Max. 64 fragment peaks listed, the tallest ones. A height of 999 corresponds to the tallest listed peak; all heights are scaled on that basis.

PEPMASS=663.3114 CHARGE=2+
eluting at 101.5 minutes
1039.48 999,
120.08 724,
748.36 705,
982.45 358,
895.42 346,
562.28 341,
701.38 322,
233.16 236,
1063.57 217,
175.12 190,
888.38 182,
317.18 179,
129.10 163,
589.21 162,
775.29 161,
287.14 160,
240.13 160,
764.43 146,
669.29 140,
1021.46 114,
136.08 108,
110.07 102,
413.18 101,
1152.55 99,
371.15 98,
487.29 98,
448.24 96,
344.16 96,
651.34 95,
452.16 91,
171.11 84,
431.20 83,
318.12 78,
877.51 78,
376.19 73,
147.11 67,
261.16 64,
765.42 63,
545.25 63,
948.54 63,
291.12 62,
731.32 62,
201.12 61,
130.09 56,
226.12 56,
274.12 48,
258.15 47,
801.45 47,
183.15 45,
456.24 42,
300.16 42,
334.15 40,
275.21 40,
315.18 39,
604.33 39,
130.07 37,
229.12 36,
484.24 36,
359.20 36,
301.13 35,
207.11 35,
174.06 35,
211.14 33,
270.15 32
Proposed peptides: {"(+42.01)-MIGSFWNLC(+57.02)R": "99%"}
Theoretical neutral mass: 1324.6056 Da; Mass error: +2.0 ppm; Intensity explained: 57%; Cleavages seen: 8 of 9; Protein match: Nuclear protein MDM1 (LOC552243, A0A7M7H691); Location: 1-10; Protein's organism: Apis mellifera; Observed mass: 1324.608 Da; Order not fixed by the main ion series: L8-C9
Fragment annotation: 175.12: y1, 448.24: y3, 562.28: y4, 748.36: y5, 895.42: y6, 982.45: y7, 1039.48: y8, 1152.55: y9, 174.06: b1, 287.14: b2, 344.16: b3, 431.20: b4, 318.12: y2-NH3, 545.25: y4-NH3, 731.32: y5-NH3, 1021.46: y8-H2O, 413.18: b4-H2O, 171.11: IG internal, 240.13: IGS-H2O internal, 258.15: IGS internal, 301.13: WN internal, 120.08: immonium F

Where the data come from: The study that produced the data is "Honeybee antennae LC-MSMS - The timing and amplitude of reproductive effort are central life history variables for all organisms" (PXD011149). The sample analysed here came from Apis mellifera. Protein cleavage by trypsin. Mass spectrometer: Q Exactive.